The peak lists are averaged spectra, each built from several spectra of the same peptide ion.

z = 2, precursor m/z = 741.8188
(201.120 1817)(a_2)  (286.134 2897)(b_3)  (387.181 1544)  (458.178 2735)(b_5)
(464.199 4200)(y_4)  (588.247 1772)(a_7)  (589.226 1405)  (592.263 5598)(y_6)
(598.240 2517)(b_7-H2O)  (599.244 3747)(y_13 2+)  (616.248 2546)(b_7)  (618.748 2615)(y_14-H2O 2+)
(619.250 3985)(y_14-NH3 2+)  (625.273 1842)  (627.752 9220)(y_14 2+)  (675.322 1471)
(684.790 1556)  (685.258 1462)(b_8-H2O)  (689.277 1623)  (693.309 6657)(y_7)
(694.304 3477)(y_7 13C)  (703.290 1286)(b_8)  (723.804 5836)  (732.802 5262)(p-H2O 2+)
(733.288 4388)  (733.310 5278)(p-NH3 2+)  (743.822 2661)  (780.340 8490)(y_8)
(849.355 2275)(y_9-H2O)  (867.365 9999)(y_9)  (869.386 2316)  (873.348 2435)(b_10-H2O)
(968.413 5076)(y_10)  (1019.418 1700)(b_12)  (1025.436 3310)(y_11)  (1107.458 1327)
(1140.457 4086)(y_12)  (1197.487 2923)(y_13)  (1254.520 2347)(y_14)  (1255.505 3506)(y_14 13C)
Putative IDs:
  DLGGN(deam)GTSSTGASSDR: very high, 99%
Chemical formula: C55H91N19O29; Theoretical neutral mass: 1481.6230 Da; Intensity explained: 81%; Stretches of unproven order: D1-L2, G11-A12, S13-R16

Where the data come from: Sample species: Zea mays. Fragmentation technique: CID.